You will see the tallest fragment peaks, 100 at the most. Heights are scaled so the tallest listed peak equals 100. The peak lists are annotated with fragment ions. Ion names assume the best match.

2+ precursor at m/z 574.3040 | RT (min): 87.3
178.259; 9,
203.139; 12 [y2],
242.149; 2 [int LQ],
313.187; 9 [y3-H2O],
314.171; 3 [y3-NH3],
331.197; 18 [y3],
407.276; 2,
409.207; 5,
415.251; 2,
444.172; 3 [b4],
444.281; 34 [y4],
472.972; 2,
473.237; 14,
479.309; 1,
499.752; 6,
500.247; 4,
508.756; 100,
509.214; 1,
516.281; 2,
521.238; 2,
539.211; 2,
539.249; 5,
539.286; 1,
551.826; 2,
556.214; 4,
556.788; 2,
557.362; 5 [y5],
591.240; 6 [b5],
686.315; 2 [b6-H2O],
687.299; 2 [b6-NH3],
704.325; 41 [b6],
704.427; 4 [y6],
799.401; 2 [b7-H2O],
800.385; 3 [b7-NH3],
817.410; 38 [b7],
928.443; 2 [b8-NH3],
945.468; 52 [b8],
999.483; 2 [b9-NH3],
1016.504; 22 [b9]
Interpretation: QEGEFLLQAL
Confidence: 99%
Also possible: none
Calculated monoisotopic mass: 1146.5921 Da
Intensity explained: 62%
Bond coverage: 6 of 9
Protein match: Aryl hydrocarbon receptor (AHR, P35869)
Organism: Homo sapiens
Residues whose order the peaks leave open: Q1-E4

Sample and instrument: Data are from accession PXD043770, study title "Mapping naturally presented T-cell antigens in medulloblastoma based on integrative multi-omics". The biological source of the sample is Homo sapiens. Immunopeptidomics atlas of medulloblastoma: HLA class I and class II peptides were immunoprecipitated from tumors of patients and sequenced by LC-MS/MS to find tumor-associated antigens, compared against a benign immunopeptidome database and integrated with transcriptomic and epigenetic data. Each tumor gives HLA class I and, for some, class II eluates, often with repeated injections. Note that the peptides were measured with no protease digestion. Fragment spectra were generated by CID and measured on Orbitrap Fusion Lumos.